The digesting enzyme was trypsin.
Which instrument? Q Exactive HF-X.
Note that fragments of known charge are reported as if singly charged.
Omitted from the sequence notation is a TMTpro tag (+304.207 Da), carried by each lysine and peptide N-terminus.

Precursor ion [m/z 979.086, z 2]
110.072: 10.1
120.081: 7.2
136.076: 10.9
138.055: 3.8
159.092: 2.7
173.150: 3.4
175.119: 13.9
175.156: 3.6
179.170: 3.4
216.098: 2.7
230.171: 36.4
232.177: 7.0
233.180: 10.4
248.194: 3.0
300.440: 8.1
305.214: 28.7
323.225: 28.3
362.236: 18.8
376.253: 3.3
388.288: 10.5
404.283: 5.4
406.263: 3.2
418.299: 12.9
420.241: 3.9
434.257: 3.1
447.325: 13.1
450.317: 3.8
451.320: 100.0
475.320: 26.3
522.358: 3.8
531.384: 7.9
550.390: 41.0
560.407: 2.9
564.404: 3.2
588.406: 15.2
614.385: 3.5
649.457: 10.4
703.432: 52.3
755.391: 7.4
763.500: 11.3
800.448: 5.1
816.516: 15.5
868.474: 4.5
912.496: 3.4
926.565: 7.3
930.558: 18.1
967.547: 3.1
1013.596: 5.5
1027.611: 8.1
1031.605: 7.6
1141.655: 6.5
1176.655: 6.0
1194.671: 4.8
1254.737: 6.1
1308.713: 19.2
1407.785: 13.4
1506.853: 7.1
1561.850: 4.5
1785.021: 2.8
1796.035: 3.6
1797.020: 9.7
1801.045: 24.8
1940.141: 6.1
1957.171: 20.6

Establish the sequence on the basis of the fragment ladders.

Taking the precursor at m/z 979.086 with its charge of 2+, we get a neutral mass of 1956.157 Da.

y series read C-terminus first; origin at water plus a proton (19.018):
y1 451.320: +432.302 = K(+304.21)
y2 550.390: +99.070 = V
y3 649.457: +99.067 = V
y4 763.500: +114.043 = N
y5 926.565: +163.065 = Y
y6 1027.611: +101.046 = T
y7 1141.655: +114.044 = N
y8 1254.737: +113.082 = L/I
MH+ exceeds the last y ion by 702.43, corresponding to a gap, left open

Take a proton (1.007) as the start and read the b series from the N-terminus:
b1 362.236: +361.229 = G with the terminal +304.21
b2 475.320: +113.084 = L/I
b3 588.406: +113.086 = L/I
b4 703.432: +115.026 = D
b5 816.516: +113.084 = L/I
b6 930.558: +114.042 = N
b7 1031.605: +101.047 = T
b8 1194.671: +163.066 = Y
b9 1308.713: +114.042 = N
b10 1407.785: +99.072 = V
b11 1506.853: +99.068 = V
Step from the last b ion to MH+ less water: 432.30 = K(+304.21)

The peptide GILDLNTYNVVK is the match, with a theoretical mass of 1956.154 Da. Caveat: nothing in these steps tells L from I.

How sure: almost certain
Annotation:
Y immonium 136.076
internal NT 216.098
whole tag 305.214
b1+ 362.236
a2+ 447.325
y1+ 451.320
b2+ 475.320
y2+ 550.390
a3+ 560.407
b3+ 588.406
y3+ 649.457
b4+ 703.432
y4+ 763.500
b5+ 816.516
y5+ 926.565
b6+ 930.558
b7-H2O+ 1013.596
y6+ 1027.611
b7+ 1031.605
y7+ 1141.655
b8-H2O+ 1176.655
b8+ 1194.671
y8+ 1254.737
b9+ 1308.713
b10+ 1407.785
b11+ 1506.853
precursor+ 1957.171